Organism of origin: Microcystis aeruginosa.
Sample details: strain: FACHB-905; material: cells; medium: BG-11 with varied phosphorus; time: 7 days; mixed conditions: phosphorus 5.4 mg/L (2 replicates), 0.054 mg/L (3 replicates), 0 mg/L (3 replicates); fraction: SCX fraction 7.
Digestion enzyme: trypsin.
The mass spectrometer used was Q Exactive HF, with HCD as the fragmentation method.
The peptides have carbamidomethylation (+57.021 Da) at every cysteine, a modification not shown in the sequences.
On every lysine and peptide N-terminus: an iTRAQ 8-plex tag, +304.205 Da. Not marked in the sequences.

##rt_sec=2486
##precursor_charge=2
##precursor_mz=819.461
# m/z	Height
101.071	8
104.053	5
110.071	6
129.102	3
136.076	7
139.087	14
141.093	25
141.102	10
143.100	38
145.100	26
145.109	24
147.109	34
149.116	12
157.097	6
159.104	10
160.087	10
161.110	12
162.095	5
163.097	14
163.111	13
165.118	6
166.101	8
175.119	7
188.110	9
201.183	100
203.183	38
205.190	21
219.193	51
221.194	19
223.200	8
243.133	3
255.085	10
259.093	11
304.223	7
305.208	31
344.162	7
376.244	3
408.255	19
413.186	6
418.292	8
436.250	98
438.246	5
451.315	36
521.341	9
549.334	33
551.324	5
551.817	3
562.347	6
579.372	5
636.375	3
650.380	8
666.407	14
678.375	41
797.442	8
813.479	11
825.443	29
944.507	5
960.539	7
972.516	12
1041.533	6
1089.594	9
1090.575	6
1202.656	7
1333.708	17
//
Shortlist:
#1 MIEFFSQK [99%]
Elemental formula: C62[13C]14H120N16[15N]2O19S
Monoisotopic mass: 1636.9108 Da
Backbone bonds with an ion: 7 of 7
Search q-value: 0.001
Protein: Aminopeptidase N (MAE_31480, B0JLE6)
Protein positions: 248-255
Order not fixed by the main ion series: none
Ions assigned: y1 +K (451.315) | y2 +Q (579.372) | y3 +S (666.407) | y4 +F (813.479) | y5 +F (960.539) | y7 +IE (1202.656) | b1 +M (436.250) | b2 +I (549.334) | b3 +E (678.375) | b4 +F (825.443) | b5 +F (972.516) | y2-NH3 (562.347) | b6-H2O (1041.533) | a1 (408.255) | a2 (521.341) | a3 (650.380) | immonium Q (101.071) | immonium M (104.053) | whole tag (305.208)